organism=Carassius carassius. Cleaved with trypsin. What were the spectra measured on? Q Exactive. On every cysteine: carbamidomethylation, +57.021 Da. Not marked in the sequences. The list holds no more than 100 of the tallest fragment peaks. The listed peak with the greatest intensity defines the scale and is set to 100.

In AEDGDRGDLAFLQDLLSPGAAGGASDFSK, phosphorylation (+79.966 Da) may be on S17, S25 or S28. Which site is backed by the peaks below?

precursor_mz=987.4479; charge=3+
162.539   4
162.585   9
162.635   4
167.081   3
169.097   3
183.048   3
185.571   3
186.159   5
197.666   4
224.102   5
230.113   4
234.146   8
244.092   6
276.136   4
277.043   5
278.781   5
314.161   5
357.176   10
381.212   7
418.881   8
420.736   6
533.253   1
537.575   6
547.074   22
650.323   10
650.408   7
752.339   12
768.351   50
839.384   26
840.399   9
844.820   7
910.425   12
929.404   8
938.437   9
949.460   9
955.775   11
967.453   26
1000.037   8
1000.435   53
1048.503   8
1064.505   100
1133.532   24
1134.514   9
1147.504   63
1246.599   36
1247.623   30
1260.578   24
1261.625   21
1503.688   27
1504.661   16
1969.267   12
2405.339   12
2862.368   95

The modification resides on S17; written in full, AEDGDRGDLAFLQDLLS(ph)PGAAGGASDFSK. The evidence from y8 at 768.351, y9 at 839.384 and y11 at 967.453 fits S17 and not S25. The ions y8 at 768.351, y9 at 839.384 and y11 at 967.453 fit S17 and not S28.

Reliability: secure, 99%
Marked peaks:
y2 234.146
internal-QD 244.092
internal-LQD 357.176
y3 381.212
b14++ 752.339
y8 768.351
y9 839.384
y10 910.425
b9 929.404
y11 967.453
b10 1000.435
y12 1064.505
y13-H3PO4 1133.532
b11 1147.504
y14-H3PO4 1246.599
b12 1260.578
b14 1503.688